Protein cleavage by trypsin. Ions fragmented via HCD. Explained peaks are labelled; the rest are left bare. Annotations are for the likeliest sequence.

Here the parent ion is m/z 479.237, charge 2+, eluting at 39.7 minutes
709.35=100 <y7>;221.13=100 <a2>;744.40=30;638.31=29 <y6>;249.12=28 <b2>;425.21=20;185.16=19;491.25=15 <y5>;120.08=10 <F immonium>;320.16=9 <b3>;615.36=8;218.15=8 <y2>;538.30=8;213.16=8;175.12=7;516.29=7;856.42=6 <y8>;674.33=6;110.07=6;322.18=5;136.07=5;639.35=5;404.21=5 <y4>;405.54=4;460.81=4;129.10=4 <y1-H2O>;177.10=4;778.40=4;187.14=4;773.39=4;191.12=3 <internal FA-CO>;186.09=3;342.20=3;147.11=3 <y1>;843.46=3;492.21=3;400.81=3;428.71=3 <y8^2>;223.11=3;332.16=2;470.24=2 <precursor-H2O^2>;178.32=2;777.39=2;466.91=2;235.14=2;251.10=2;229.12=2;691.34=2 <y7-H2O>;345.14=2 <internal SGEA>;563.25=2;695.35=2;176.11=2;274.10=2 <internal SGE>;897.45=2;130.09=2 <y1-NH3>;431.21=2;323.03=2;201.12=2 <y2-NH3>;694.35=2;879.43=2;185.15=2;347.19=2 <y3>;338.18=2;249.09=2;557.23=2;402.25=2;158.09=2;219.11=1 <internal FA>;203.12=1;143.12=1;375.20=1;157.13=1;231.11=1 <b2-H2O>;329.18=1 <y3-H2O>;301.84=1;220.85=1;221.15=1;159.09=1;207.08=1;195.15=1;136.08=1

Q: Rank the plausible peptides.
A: TFAFSGEAK (99%)

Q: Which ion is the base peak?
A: The ion at m/z 709.35 is y7, corresponding to the last 7 residues (AFSGEAK), charge 1+.

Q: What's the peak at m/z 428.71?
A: At m/z 428.71 the ion is y8^2, which denotes the last 8 residues (FAFSGEAK), charge 2+.

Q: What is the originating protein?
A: Inorganic pyrophosphatase (RHTO0S_03e03224g, A0A061ATN9, Rhodotorula toruloides), residues 203 to 211 (shared; other genes: 3).

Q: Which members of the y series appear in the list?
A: y1, y2, y3, y4, y5, y6, y7 and y8.